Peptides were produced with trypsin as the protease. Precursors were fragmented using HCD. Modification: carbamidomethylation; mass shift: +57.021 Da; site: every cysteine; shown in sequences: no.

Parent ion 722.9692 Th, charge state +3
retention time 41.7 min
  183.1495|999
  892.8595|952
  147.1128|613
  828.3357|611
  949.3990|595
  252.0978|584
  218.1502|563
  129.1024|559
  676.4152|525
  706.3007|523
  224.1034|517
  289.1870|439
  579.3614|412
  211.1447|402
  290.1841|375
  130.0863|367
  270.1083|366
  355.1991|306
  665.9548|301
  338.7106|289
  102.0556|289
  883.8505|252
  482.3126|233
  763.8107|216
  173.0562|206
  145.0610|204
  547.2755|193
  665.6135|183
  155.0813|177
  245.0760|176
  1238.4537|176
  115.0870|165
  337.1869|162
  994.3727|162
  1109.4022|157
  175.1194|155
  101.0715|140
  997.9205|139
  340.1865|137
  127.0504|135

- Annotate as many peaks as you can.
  [(147.1128, "y1 +K"), (218.1502, "y2 +A"), (289.1870, "y3 +A"), (547.2755, "y5 +EE"), (706.3007, "y12(2+)"), (763.8107, "y13(2+) +D"), (828.3357, "y14(2+) +E"), (892.8595, "y15(2+) +E"), (949.3990, "y16(2+) +L"), (997.9205, "y17(2+) +P"), (173.0562, "b2 +N(+0.98)G"), (270.1083, "b3 +P"), (129.1024, "y1-H2O"), (130.0863, "y1-NH3"), (883.8505, "y15-H2O(2+)"), (252.0978, "b3-H2O"), (145.0610, "a2"), (155.0813, "internal-GP"), (183.1495, "internal-PL-CO"), (211.1447, "internal-PL"), (245.0760, "internal-ED"), (340.1865, "internal-PLE"), (102.0556, "imm. E")]

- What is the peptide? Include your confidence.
  N(+0.98)GPLEEDGERYDEDEEAAK
Match confidence: 99%
Also possible: none

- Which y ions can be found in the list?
  y1, y2, y3, y5, y12, y13, y14, y15, y16 and y17.

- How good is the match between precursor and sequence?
  By calculation the m/z is 722.9697, which means an error of -0.7 ppm.